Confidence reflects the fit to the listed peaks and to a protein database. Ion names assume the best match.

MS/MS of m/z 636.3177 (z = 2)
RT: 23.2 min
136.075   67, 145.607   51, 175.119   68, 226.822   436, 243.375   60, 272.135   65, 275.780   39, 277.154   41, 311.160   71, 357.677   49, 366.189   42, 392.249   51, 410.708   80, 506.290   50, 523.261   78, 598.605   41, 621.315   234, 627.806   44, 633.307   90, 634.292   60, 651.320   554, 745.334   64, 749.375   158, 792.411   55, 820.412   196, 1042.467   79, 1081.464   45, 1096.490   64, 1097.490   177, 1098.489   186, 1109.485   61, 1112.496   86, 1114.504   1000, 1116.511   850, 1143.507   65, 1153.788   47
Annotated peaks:
m/z 175.119: y1 +R
m/z 523.261: y4 +AYN
m/z 651.320: y5 +Q
m/z 392.249: b1 +[+304.2071]-S
m/z 506.290: b2 +N
m/z 621.315: b3 +D
m/z 749.375: b4 +Q
m/z 820.412: b5 +A
m/z 272.135: y2-NH3
m/z 634.292: y5-NH3
m/z 792.411: a5
m/z 627.806: precursor-NH3++
m/z 136.075: imm Y
First choice: [+304.2071]-SNDQAYNR
Chance of being right: 0.99
PTMs: a TMTpro tag on the N-terminus
Error: -1.4 ppm
Matched intensity: 31%
Cleavages seen: 6 of 7
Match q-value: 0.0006
Protein: Murein L,D-transpeptidase catalytic domain family protein (Bd3334, Q6MI41)
Residues: 175-182
Taxon: Bdellovibrio bacteriovorus
Neutral mass: 1270.621 Da
Residues the ladder does not order: Y6-N7

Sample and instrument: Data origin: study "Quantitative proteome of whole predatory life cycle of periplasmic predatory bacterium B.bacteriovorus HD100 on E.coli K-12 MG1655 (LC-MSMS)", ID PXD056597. Sampled organism(s): Bdellovibrio bacteriovorus HD100. The sample: strain: HD100 and K-12 MG1655; material: cell pellet; genotype: wild type; medium: Ca/HEPES buffer. Digestion: trypsin. Run on Orbitrap Fusion Lumos.